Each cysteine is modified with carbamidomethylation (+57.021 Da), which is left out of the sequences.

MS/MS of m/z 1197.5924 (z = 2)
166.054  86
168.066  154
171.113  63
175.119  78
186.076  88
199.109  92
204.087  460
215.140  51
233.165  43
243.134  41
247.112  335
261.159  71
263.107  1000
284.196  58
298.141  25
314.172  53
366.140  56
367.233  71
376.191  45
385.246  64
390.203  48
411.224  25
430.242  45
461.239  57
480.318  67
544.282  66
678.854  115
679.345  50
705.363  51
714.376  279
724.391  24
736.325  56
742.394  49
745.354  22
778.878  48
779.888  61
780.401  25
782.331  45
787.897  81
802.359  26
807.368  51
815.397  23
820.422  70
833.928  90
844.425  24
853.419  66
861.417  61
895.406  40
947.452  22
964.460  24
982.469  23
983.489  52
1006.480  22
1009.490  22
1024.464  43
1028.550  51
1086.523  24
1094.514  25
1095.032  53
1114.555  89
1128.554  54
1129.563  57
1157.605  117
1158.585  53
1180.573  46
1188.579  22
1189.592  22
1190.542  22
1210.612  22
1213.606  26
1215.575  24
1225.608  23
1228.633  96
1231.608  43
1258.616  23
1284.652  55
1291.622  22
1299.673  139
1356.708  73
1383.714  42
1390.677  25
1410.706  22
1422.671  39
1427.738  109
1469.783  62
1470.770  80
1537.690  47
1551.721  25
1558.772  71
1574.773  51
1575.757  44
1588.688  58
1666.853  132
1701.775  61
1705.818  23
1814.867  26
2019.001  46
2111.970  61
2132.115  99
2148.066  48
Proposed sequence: AVLTIDEKGTEAAGAMFLEAIP(ox)M, probability 45% / AVLTIDEKGTEAAGAMFLEAIPM(ox), probability 40% / AVLTIDEKGTEAAGAM(ox)FLEAIPM, probability 5%
These differ only in where the modification sits.
Annotated peaks (top candidate):
* 171.113 = b2+
* 215.140 = int(LT)
* 233.165 = int(FL-CO)
* 243.134 = int(LE)
* 261.159 = int(FL)
* 263.107 = y2+
* 284.196 = b3+
* 314.172 = int(LEA)
* 367.233 = b4-H2O+
* 376.191 = y3+
* 385.246 = b4+
* 390.203 = int(FLE)
* 461.239 = int(FLEA)
* 480.318 = b5-H2O+
* 678.854 = b14++
* 705.363 = b15-H2O++
* 714.376 = b15++
* 724.391 = b7-H2O+
* 742.394 = b7+
* 779.888 = b16++
* 844.425 = b17-H2O++
* 853.419 = b17++
* 1028.550 = b10+
* 1114.555 = b22-NH3++
* 1157.605 = b11+
* 1188.579 = precursor-H2O++
* 1210.612 = b12-H2O+
* 1228.633 = b12+
* 1299.673 = b13+
* 1356.708 = b14+
* 1410.706 = b15-NH3+
* 1427.738 = b15+
* 1558.772 = b16+
* 1705.818 = b17+
* 2019.001 = b20+
* 2132.115 = b21+

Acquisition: The protein sample was treated with trypsin for digestion.